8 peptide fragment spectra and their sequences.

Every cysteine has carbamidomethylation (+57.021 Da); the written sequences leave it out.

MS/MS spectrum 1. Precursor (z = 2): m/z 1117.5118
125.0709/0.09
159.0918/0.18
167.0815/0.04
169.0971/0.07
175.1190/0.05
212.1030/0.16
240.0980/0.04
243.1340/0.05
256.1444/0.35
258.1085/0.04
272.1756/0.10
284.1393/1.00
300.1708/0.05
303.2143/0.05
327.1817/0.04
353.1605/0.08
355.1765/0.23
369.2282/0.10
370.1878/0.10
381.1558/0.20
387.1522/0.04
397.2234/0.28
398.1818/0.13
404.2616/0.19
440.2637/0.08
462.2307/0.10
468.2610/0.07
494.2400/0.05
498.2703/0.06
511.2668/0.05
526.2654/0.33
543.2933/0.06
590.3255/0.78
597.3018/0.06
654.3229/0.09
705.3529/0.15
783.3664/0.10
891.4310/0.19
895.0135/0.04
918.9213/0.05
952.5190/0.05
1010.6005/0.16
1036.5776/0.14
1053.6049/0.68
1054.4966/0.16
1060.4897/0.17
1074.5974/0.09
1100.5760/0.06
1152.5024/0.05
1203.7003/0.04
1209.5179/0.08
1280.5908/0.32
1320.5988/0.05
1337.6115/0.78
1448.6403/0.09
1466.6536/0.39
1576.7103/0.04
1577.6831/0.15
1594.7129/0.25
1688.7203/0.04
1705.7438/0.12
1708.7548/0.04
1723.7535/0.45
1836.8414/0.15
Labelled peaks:
ion	m/z
Imm-W	159.09
b2	212.10
internal-EQ-H2O	240.10
internal-IE	243.13
internal-PW-CO	256.14
internal-EQ	258.11
internal-WI-CO	272.18
internal-PW	284.14
internal-WI	300.17
y2	303.21
a3	370.19
internal-EQE	387.15
internal-PWI	397.22
b3	398.18
y3	404.26
b4	511.27
internal-PWIE	526.27
y5	590.33
internal-PWIEQ	654.32
y6	705.35
internal-PWIEQE	783.37
y7	891.43
y15²⁺	918.92
y8	1054.50
y17²⁺	1060.49
y10	1280.59
y11	1337.61
y12-H2O	1448.64
y12	1466.65
y13-H2O	1576.71
y13-NH3	1577.68
y13	1594.71
y14-H2O	1705.74
y14	1723.75
y15	1836.84
Candidate: [Carbamyl]-APWIEQEGPEYWDGETRK [secure]
Calculated monoisotopic mass: 2233.0076 Da
Cleavages seen: 14 of 17

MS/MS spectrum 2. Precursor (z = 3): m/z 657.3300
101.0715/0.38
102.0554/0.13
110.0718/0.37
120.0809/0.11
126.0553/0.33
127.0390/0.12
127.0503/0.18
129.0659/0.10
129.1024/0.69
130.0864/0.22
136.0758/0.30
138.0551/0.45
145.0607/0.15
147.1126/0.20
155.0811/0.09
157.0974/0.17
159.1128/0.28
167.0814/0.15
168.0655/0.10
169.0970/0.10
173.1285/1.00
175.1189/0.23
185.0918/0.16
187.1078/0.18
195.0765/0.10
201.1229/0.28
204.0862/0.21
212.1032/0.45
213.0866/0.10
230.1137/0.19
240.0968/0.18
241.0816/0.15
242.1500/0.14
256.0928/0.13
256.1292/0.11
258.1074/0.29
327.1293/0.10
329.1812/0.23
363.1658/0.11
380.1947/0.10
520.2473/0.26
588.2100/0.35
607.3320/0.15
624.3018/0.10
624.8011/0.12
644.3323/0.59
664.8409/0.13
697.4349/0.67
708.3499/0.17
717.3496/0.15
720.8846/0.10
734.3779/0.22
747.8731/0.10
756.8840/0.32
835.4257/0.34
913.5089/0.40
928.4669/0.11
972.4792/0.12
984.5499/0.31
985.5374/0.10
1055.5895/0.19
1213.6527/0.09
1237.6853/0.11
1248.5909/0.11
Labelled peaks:
ion	m/z
Imm-Q	101.07
Imm-E	102.06
y1-H2O	129.10
y1-NH3	130.09
y1	147.11
a2	173.13
b2	201.12
internal-GTA-H2O	212.10
internal-GTA	230.11
b3	329.18
y12²⁺	607.33
b6-H2O	624.30
y13²⁺	664.84
y6	697.43
y15-H2O²⁺	747.87
y15²⁺	756.88
y8	913.51
y9	984.55
y10	1055.59
y12	1213.65
Candidate: SIQEPSN[Deamidated]GTAASEPRPLSK [secure]
Calculated monoisotopic mass: 1968.9752 Da
Cleavages seen: 10 of 18
Organism: Homo sapiens

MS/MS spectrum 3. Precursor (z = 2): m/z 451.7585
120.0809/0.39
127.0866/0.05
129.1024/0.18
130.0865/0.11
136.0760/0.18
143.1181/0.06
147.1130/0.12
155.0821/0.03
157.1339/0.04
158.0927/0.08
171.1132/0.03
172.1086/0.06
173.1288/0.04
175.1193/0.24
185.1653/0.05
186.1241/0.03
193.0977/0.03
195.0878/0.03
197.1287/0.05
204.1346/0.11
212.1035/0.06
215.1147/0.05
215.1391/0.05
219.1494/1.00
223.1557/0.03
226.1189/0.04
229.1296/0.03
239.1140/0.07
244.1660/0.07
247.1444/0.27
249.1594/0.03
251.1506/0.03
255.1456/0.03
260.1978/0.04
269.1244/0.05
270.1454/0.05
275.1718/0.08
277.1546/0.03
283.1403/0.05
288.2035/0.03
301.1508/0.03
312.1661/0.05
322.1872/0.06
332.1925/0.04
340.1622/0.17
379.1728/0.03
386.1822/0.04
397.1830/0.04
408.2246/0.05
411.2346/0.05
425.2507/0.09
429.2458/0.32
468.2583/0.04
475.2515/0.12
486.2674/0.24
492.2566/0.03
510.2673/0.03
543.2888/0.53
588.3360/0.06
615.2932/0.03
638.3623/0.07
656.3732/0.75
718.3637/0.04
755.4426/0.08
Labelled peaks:
ion	m/z
Imm-F	120.08
internal-GP-CO	127.09
y1-H2O	129.10
y1-NH3	130.09
internal-LG-CO	143.12
y1	147.11
internal-GP	155.08
internal-LG	171.11
y2-H2O	186.12
y2	204.13
internal-GGP	212.10
a2	219.15
internal-PGA	226.12
b2	247.14
internal-GGPG	269.12
y3	275.17
internal-GPGA	283.14
y4	332.19
y5	429.25
y6	486.27
y7	543.29
y8	656.37
y9	755.44
Candidate: FVLGGPGAGK [secure]
Calculated monoisotopic mass: 901.5022 Da
Cleavages seen: 9 of 9
Organism: Homo sapiens

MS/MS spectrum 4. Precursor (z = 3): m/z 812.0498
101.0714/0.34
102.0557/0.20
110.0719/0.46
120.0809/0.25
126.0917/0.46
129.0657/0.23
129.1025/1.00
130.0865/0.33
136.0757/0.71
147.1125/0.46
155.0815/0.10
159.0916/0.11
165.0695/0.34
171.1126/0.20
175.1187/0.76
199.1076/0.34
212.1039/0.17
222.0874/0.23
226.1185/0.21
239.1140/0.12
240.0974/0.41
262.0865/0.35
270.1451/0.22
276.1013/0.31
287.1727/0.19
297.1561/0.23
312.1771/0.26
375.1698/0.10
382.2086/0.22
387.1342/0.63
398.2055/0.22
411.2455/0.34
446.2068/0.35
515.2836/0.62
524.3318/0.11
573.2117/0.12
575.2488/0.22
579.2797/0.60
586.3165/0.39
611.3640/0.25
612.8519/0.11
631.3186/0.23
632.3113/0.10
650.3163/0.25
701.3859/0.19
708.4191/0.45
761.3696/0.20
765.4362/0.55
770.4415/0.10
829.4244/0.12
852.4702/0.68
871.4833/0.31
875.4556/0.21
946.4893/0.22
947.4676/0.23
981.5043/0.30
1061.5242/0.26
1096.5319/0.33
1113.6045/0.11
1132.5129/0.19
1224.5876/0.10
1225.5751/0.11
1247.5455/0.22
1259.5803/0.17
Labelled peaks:
ion	m/z
a1	101.07
Imm-E	102.06
Imm-H	110.07
Imm-Y	136.08
internal-GP	155.08
Imm-W	159.09
y1	175.12
b2-H2O	239.11
b2-NH3	240.10
internal-QM[Oxidation]	276.10
y2	312.18
b3-NH3	387.13
y3	411.25
y4	524.33
b4-NH3	573.21
b9-H2O²⁺	579.28
y5	611.36
y6	708.42
y7	765.44
y8	852.47
y9	981.50
y10	1096.53
y11	1259.58
Candidate: QQM[Oxidation]WISKQEYDESGPSIVHR [secure]
Calculated monoisotopic mass: 2433.1383 Da
Cleavages seen: 11 of 19

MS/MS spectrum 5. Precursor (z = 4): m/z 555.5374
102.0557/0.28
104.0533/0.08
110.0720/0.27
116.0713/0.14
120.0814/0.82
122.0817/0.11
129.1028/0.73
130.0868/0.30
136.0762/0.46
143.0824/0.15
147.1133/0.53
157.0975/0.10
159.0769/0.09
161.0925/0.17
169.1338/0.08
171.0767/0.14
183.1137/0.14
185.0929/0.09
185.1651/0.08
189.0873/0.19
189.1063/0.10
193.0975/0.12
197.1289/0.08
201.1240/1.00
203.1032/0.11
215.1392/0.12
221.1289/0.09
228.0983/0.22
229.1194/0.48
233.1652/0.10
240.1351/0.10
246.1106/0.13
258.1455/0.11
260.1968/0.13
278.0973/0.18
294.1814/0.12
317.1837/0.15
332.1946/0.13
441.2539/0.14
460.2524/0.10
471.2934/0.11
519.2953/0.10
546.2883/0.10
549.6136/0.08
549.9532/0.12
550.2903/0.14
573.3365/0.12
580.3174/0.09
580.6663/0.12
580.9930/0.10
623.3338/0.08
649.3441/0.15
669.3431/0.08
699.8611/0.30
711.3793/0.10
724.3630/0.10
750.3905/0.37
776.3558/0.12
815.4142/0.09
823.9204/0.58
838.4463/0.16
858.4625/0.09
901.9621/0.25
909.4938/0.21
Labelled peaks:
ion	m/z
Imm-E	102.06
Imm-M	104.05
Imm-H	110.07
Imm-F	120.08
y1-H2O	129.10
y1-NH3	130.09
y1	147.11
internal-GV	157.10
internal-TG	159.08
internal-ST-CO	161.09
internal-ST-H2O	171.08
internal-TT-H2O	185.09
internal-ST	189.09
a2	201.12
internal-TT	203.10
internal-STG-H2O	228.10
b2	229.12
internal-STG	246.11
y3-NH3	258.15
y4	332.19
y5	460.25
y11²⁺	519.30
y16³⁺	549.61
y16³⁺ iso1	549.95
y16³⁺ iso2	550.29
y6	573.34
y13²⁺	649.34
y14²⁺	699.86
y15²⁺	750.39
y16-NH3²⁺	815.41
y16²⁺	823.92
y9	838.45
y18²⁺	901.96
y10	909.49
Candidate: VESTGVFTTMEKAGAHLQGGAK [secure]
Calculated monoisotopic mass: 2218.1052 Da
Cleavages seen: 13 of 21
Organism: Homo sapiens

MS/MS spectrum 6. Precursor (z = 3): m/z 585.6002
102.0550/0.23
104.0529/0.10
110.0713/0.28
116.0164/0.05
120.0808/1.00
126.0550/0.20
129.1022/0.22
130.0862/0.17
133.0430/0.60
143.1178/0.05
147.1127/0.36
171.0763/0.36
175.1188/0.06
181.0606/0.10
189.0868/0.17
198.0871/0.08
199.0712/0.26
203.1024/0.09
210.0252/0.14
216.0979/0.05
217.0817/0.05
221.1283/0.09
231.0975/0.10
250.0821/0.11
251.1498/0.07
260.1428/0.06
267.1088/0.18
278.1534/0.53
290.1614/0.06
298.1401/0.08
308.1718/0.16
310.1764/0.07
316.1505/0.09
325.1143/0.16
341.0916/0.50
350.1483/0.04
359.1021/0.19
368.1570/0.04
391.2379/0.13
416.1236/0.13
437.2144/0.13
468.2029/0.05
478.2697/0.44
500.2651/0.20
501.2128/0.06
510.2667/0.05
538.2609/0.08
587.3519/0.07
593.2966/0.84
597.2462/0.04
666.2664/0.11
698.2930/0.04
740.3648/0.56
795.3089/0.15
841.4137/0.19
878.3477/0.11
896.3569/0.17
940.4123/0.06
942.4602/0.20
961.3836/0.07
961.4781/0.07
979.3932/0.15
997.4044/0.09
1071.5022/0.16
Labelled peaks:
ion	m/z
a1	102.06
Imm-M	104.05
Imm-H	110.07
Imm-F	120.08
y1-H2O	129.10
y1-NH3	130.09
Imm-C(cam)	133.04
y1	147.11
a2	189.09
b2-H2O	199.07
internal-TT	203.10
b2	217.08
internal-ET	231.10
internal-IH	251.15
y2-H2O	260.14
internal-HE	267.11
y2	278.15
internal-N[Deamidated]SI-H2O	298.14
internal-GIH	308.17
internal-N[Deamidated]SI	316.15
internal-HET-H2O	350.15
b3-H2O	359.10
internal-HET	368.16
y3	391.24
b4-H2O	416.12
internal-GIHE	437.21
internal-CGIH	468.20
y4	478.27
y5	593.30
b6-H2O	666.27
y6	740.36
b7-H2O	795.31
y7	841.41
b8-H2O	896.36
y8	942.46
b9-H2O	997.40
y9	1071.50
Candidate: ESCGIHETTFN[Deamidated]SIMK [secure]
Calculated monoisotopic mass: 1753.7651 Da
Cleavages seen: 10 of 14

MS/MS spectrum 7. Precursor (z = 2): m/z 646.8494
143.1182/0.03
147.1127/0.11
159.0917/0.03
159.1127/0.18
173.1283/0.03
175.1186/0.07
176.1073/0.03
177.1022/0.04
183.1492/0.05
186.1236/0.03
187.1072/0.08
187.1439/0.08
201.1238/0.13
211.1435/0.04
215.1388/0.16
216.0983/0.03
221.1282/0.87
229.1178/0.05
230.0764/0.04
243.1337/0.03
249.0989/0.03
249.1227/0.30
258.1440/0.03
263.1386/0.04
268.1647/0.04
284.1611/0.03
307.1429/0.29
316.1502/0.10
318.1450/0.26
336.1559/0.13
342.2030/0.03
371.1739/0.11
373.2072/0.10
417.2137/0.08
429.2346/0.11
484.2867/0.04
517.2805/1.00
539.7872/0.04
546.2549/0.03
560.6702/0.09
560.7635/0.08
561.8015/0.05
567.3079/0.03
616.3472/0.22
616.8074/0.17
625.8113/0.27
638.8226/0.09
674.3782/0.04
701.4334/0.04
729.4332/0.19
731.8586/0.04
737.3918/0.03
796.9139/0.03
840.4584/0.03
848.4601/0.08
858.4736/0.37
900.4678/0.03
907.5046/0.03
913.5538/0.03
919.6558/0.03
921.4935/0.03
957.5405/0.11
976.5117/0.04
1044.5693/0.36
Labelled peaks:
ion	m/z
y1	147.11
internal-SV-CO	159.11
internal-PI-CO	183.15
internal-SV	187.11
internal-VE-CO	201.12
internal-PI	211.14
internal-EI-CO	215.14
a2	221.13
internal-VE	229.12
internal-EI	243.13
b2	249.12
y2	307.14
internal-SVE	316.15
b3-H2O	318.15
b3	336.16
internal-VEI	342.20
internal-PIC	371.17
b4-H2O	417.21
internal-SVEI	429.23
y4	517.28
b5-H2O	546.25
y5	616.35
y6	729.43
y7-H2O	840.46
y7	858.47
y8	957.54
y9	1044.57
Candidate: TFSVEIVPICK [secure]
Calculated monoisotopic mass: 1291.6846 Da
Cleavages seen: 8 of 10
Organism: Homo sapiens

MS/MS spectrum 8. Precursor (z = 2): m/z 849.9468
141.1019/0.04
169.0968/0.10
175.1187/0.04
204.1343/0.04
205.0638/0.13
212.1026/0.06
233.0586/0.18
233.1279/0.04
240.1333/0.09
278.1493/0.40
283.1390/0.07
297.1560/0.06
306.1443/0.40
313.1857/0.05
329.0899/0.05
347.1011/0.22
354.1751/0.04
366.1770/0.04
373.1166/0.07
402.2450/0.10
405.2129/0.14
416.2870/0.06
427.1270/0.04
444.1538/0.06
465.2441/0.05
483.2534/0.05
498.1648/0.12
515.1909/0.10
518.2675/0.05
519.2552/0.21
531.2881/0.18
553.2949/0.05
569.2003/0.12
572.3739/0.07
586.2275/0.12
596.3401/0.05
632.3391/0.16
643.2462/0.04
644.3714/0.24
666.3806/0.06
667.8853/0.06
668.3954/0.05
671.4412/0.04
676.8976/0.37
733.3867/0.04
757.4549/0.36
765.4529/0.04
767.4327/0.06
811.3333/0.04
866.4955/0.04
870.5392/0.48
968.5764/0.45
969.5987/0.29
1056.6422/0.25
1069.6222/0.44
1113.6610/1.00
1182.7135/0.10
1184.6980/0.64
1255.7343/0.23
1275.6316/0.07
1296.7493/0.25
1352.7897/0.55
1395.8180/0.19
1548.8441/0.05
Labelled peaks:
ion	m/z
internal-PA-CO	141.10
internal-PA	169.10
y1	175.12
internal-PAA	240.13
internal-PAAG	297.16
b3-H2O	329.09
b3	347.10
y3	402.25
b4-NH3	427.13
b4	444.15
internal-PAAGSV	483.25
b5-NH3	498.16
b5	515.19
y4	531.29
b6-NH3	569.20
b6	586.23
b7	643.25
y5	644.37
y13-H2O²⁺	667.89
y13²⁺	676.90
y6	757.45
b9-H2O	811.33
y7	870.54
y8	969.60
y9	1056.64
y10	1113.66
y11	1184.70
y12	1255.73
y13	1352.79
Candidate: CAN[Deamidated]PAAGSVILLENLR [secure]
Calculated monoisotopic mass: 1697.8771 Da
Cleavages seen: 12 of 15
Organism: Homo sapiens

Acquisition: In terms of species, the sample is from Homo sapiens. Peptides were fragmented with HCD.